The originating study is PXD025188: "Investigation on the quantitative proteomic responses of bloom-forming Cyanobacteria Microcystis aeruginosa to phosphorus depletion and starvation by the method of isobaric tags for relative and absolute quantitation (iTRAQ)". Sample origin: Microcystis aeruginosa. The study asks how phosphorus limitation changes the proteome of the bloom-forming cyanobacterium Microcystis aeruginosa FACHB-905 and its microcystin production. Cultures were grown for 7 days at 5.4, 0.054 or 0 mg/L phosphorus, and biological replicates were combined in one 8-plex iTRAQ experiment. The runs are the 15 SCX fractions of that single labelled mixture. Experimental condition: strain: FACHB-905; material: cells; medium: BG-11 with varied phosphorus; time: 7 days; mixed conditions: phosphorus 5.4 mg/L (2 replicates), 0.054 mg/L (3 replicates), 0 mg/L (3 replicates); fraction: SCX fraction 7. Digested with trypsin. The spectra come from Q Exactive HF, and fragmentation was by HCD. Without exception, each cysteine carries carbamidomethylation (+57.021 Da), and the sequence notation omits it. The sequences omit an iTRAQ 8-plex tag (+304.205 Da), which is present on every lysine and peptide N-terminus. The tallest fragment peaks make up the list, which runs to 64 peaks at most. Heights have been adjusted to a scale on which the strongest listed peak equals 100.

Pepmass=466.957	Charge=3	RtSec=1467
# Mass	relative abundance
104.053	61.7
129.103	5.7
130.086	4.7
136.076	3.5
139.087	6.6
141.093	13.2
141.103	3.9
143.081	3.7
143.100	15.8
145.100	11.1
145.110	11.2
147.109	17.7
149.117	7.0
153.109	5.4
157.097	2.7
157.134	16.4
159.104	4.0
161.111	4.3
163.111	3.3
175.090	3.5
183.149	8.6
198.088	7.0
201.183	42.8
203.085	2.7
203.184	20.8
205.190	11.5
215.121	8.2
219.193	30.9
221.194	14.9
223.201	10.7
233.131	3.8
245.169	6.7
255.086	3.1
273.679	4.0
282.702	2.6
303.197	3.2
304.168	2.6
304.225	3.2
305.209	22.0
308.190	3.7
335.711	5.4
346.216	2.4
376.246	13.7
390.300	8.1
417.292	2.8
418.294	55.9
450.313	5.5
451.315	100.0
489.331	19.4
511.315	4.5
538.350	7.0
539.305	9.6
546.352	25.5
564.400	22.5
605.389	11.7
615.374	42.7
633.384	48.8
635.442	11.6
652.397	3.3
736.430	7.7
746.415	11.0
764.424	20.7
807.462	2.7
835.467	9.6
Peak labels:
451.32,y1 +K
564.40,y2 +I
282.70,y2++
635.44,y3 +A
418.29,b1 +I
489.33,b2 +A
546.35,b3 +G
633.38,b4 +S
764.42,b5 +M
835.47,b6 +A
615.37,b4-H2O
746.42,b5-H2O
390.30,a1
605.39,a4
736.43,a5
807.46,a6
175.09,MA-CO internal
203.09,MA internal
104.05,immonium M
305.21,tag ion
What it could be:
1) IAGSMAIK, probability 99%
Formula: C48[13C]14H111N15[15N]2O16S
Matched intensity: 56%
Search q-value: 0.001
Source protein: Elongation factor G (fus, B0JSE1)
Organism: Microcystis aeruginosa